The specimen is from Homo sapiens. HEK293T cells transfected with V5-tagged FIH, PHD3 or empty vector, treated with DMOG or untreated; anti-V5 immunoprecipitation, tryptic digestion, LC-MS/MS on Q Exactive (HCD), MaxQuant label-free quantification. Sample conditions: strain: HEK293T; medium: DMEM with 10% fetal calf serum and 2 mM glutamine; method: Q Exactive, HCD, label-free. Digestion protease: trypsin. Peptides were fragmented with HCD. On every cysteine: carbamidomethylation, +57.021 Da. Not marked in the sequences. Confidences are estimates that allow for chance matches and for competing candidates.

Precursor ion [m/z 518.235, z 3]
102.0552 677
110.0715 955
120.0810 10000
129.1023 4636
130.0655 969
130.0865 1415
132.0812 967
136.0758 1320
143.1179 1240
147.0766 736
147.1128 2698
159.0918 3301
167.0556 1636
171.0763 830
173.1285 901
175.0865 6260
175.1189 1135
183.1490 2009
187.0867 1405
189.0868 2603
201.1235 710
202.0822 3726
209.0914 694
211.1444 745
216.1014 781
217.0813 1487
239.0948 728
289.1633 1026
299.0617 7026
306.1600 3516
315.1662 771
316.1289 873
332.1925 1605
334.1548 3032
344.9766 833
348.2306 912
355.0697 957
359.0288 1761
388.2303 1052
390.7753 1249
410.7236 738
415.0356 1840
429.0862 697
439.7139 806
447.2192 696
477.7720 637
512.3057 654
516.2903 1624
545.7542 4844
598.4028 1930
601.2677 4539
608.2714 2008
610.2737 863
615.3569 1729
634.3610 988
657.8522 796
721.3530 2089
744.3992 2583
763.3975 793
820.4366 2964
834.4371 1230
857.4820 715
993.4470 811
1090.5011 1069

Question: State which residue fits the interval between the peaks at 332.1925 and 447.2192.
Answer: Difference 115.0267, in line with aspartate (D) (residue mass 115.0269).

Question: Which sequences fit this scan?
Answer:
1) FWEPDDSTKDGQK | 99%

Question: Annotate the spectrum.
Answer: 120.0810 [Imm-F], 545.7542 [y10++], 129.1023 [y1-H2O], 601.2677 [y11-H2O++], 306.1600 [a2], 159.0918 [Imm-W], 334.1548 [b2], 147.1128 [y1], 332.1925 [y3], 130.0865 [y1-NH3], 1090.5011 [y10], 610.2737 [y11++], 993.4470 [y9], 439.7139 [y8++], 763.3975 [y7], 315.1662 [y3-NH3], 447.2192 [y4], 102.0552 [Imm-E]

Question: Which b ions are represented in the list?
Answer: b2.

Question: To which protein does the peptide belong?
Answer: Pumilio homolog 2 (PUM2, Q8TB72), residues 24 to 36.

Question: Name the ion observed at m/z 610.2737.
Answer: The peak at m/z 610.2737 is the ion y11++, which here means the last 11 residues (EPDDSTKDGQK), charge 2+.